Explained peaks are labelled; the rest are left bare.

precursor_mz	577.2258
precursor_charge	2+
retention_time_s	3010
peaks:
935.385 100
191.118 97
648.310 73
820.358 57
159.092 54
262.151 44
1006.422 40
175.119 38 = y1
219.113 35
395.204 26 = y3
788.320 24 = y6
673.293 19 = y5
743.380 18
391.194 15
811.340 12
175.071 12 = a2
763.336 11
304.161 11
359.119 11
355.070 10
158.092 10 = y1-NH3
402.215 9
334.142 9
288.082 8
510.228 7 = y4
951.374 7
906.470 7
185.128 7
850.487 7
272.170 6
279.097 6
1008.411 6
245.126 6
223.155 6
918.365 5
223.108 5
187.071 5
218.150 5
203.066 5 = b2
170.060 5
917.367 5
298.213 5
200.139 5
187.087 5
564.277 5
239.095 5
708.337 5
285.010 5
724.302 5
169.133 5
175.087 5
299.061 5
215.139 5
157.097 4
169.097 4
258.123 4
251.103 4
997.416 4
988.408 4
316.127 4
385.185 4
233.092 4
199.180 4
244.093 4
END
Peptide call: DSYDYDGYR - 99%
PTMs: none
Mass error: +0.9 ppm
Share of listed intensity explained: 15%
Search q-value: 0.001

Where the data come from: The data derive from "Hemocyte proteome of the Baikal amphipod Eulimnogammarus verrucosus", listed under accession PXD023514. Hemocyte protein extracted in Tris buffer with PMSF and protease inhibitors (with or without 0.2% SDS), TCA/acetone precipitation, trypsin digestion, ZipTip desalting, 120 min LC gradient on Q Exactive Orbitrap. Experimental condition: organism: Eulimnogammarus verrucosus; material: hemocytes. Proteins were proteolysed with trypsin. Instrument of acquisition: Q Exactive.